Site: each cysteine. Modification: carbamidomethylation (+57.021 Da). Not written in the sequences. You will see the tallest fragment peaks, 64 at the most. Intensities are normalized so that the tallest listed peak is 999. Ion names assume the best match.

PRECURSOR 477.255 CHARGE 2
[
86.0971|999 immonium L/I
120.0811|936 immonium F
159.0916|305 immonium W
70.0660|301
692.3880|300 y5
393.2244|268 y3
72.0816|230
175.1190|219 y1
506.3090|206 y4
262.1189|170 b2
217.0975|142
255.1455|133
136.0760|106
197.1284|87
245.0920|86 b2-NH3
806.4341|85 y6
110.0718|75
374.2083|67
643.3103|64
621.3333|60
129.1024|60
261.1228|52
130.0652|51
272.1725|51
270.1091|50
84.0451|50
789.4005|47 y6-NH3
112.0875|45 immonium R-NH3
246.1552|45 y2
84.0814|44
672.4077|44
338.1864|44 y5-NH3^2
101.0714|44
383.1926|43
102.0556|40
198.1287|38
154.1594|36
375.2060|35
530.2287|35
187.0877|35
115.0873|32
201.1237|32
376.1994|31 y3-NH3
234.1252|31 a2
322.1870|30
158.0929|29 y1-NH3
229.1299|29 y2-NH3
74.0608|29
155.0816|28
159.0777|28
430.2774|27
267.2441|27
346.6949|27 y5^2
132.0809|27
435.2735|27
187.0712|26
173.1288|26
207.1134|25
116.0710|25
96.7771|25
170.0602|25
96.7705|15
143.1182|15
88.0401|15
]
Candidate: FNWLFAR (confidence 99%)
Mods: none; Elemental formula: C48H64N12O9; Calculated mass: 952.4919 Da; Share of listed intensity explained: 61%; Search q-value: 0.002; Measured neutral mass: 952.495 Da; Termini: one end was not made by the enzyme

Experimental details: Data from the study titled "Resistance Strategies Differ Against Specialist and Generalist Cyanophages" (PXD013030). Conditions of this sample: organism: Synechococcus; treatment: cyanophage infection. Proteolysis was carried out with trypsin. The instrument in this experiment was Q Exactive; ions were fragmented by HCD.